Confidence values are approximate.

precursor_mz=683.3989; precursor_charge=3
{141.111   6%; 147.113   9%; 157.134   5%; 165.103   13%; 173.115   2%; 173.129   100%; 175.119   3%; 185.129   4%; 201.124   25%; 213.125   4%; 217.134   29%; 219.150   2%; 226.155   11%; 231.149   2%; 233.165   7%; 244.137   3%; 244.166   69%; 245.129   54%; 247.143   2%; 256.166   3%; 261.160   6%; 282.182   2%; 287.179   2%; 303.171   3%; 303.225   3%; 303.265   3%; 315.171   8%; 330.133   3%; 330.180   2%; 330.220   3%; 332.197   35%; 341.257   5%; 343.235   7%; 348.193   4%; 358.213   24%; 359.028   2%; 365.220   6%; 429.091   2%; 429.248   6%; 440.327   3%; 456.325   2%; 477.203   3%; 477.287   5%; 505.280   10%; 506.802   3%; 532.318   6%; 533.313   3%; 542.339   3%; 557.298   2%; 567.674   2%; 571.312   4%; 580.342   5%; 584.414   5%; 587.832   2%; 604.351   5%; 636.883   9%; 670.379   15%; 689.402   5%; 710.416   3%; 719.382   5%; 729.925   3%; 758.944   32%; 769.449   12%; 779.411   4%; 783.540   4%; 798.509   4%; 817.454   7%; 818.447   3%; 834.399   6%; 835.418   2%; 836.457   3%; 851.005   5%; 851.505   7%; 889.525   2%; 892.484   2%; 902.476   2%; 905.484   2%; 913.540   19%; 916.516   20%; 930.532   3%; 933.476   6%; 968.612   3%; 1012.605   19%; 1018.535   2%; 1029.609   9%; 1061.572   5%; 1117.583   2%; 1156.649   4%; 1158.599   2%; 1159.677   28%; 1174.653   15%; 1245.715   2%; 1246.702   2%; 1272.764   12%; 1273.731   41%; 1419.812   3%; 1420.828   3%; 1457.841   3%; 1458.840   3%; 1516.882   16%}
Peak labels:
y1 +K 147.113
y2 +P 244.166
y3 +V 343.235
y5 +KL 584.414
y7 +DV 798.509
y8 +D 913.540
y9 +V 1012.605
y9^2 506.802
y10 +F 1159.677
y10^2 580.342
y11 +I 1272.764
y11^2 636.883
y12^2 +F 710.416
y13 +P 1516.882
y13^2 758.944
y14^2 +K(prop) 851.005
y14^3 567.674
b2 +SI 201.124
b3 +F 348.193
b4 +K(prop) 532.318
b7 +PFI 889.525
y2-18 226.155
b3-18 330.180
a2 173.129
internal PF-28 217.134
internal FV-28 219.150
internal IF-28 233.165
internal PF 245.129
internal FV 247.143
internal IF 261.160
internal K(prop)P 282.182
internal VDD 330.133
internal FK(prop) 332.197
internal VKL 341.257
internal PFI 358.213
internal FK(prop)P 429.248
internal VKLV 440.327
internal FVDD 477.203
internal PFIF 505.280
internal IFK(prop)P 542.339
internal PFIFV 604.351
internal PFIFVD 719.382
y14^2 M+1 851.505
Call: SIFK(prop)PFIFVDDVKLVPK
Certainty: highly likely
Lower-ranked matches: none close
Elemental formula: C102H158N20O24 | Calculated monoisotopic mass: 2047.1758 Da | Precursor error: -0.4 ppm | Protein: Secernin-1 (SCRN1, Q12765) | Location: 303-319 | Neutral mass: 2047.175 Da | Order not shown by the fragments: S1-I2, D11-V12, K13-L14

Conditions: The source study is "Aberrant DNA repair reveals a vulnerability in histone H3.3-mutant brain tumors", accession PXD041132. The biological source of the sample is Homo sapiens. Sample details: strain: U2OS; material: cells (histone gel bands from total extract). The digestion used trypsin. The fragmentation method was HCD, and the measurements were made on Q Exactive HF.